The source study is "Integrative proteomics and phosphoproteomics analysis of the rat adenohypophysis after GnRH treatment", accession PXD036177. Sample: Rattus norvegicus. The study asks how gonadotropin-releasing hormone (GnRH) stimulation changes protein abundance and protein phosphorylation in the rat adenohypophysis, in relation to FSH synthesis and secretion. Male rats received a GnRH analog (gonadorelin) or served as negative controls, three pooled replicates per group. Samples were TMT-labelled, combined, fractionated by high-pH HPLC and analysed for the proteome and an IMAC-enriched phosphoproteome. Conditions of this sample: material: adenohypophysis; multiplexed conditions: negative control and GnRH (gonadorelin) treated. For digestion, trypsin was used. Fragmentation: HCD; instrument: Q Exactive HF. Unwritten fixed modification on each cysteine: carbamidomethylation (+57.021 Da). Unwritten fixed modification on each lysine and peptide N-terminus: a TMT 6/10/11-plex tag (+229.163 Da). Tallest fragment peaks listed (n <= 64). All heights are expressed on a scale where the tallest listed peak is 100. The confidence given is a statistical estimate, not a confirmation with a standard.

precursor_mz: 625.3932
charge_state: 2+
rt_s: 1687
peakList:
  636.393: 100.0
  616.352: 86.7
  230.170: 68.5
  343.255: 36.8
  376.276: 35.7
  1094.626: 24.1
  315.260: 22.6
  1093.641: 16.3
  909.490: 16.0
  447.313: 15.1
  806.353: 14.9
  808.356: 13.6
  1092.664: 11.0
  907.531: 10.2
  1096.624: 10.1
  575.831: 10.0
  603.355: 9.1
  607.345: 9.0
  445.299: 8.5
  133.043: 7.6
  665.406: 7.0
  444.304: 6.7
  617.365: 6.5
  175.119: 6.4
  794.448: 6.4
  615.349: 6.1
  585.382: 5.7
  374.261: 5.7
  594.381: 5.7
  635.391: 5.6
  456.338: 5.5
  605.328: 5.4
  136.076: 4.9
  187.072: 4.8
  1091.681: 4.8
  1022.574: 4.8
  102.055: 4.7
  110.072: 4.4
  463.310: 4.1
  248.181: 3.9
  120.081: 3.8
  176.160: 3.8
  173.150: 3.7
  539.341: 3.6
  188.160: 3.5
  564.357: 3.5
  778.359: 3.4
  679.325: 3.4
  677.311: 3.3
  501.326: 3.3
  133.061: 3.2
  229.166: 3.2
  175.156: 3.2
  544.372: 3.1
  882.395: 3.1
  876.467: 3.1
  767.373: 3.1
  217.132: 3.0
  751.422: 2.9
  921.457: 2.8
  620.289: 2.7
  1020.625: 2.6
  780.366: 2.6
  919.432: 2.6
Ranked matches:
* IIETTSK: 95%
* LIETTSK: 5%
The I/L forms fit the peaks equally well.
Mods: only the fixed ones | Molecular formula: C50[13C]8H102N10[15N]2O17 | Calculated mass: 1248.7695 Da | Precursor error: +1.9 ppm | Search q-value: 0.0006 | Neutral mass: 1248.772 Da
Peaks accounted for (first sequence):
376.276 → y1
463.310 → y2
564.357 → y3
665.406 → y4
794.448 → y5
907.531 → y6
343.255 → b1
456.338 → b2
585.382 → b3
445.299 → y2-18
315.260 → a1
102.055 → immonium E
230.170 → tag ion